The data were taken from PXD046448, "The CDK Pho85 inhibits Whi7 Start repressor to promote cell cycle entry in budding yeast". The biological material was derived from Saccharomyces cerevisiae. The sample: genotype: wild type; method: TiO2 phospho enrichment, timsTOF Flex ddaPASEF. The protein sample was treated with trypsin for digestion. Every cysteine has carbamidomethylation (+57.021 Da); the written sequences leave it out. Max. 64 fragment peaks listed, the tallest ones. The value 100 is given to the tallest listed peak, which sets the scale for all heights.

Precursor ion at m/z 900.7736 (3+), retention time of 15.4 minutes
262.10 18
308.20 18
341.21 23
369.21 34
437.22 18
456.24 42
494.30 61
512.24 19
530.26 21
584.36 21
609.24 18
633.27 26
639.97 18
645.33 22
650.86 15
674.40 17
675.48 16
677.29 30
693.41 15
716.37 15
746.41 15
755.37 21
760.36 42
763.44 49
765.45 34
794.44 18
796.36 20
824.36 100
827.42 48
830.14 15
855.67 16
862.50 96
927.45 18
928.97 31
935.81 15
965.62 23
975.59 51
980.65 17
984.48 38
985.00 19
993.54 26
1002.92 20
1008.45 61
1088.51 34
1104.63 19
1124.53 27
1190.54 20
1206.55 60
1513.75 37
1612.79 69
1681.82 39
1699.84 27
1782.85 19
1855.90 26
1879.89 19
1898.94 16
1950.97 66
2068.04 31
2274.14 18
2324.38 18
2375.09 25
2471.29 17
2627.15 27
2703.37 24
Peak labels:
633.27 y5
1088.51 y10
530.26 b5
677.29 b6
824.36 b7
1008.45 b9
1206.55 b11
1513.75 b14
1612.79 b15
1699.84 b16
985.00 b19 2+
2068.04 b20
512.24 b5-H2O
1681.82 b16-H2O
1879.89 b18-H2O
1950.97 b19-H2O
308.20 int PPL
494.30 int PPLVS
Top candidate: SKNAEM(+15.99)FPSPTPPLVSPTAVIEEEN
Confidence: 90%
Close rivals: none
Chemical formula: C118H186N28O42S | Calculated monoisotopic mass: 2699.3000 Da | Share of listed intensity explained: 39% | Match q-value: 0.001 | Neutral mass: 2699.299 Da | Cleavage: one end was not made by the enzyme